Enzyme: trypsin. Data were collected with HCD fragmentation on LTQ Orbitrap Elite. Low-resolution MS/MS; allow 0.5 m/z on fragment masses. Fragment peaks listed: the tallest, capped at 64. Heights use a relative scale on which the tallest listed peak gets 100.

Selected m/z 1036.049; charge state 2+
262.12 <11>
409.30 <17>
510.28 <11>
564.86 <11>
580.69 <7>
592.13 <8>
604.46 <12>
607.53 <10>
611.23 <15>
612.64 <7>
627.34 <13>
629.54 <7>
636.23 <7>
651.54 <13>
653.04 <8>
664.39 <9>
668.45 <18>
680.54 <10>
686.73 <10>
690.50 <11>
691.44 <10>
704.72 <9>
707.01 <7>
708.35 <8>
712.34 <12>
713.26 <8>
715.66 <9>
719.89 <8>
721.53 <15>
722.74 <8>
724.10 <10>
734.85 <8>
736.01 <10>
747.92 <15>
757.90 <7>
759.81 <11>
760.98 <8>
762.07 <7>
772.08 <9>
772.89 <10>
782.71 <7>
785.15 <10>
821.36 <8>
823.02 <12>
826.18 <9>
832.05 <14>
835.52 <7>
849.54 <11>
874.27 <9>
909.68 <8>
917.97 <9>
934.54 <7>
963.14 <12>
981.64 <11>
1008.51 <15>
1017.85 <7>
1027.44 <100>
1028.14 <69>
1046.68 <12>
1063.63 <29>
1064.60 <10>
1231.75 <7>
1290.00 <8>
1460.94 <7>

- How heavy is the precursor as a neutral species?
  2070.083 Da; that is (m/z − 1.00728) times 2.

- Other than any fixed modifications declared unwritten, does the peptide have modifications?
  No, nothing to report.

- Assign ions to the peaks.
  262.12: y2
409.30: y3
510.28: y4
611.23: y5
668.45: b7
680.54: b15^2
712.34: y6
832.05: b18^2
963.14: b20^2 or y20-H2O^2
1008.51: y10
1027.44: precursor-H2O^2
1046.68: b11-NH3
1063.63: b11
1064.60: b11 13C
1231.75: b13
1460.94: b16

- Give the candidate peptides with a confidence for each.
  1. QAAAGLRPANLPAGATTTFDK (prob. 99%)

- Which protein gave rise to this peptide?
  Porin (DVU_0799, Q72DY0, Nitratidesulfovibrio vulgaris), residues 226 to 246.

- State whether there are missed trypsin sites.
  No missed sites.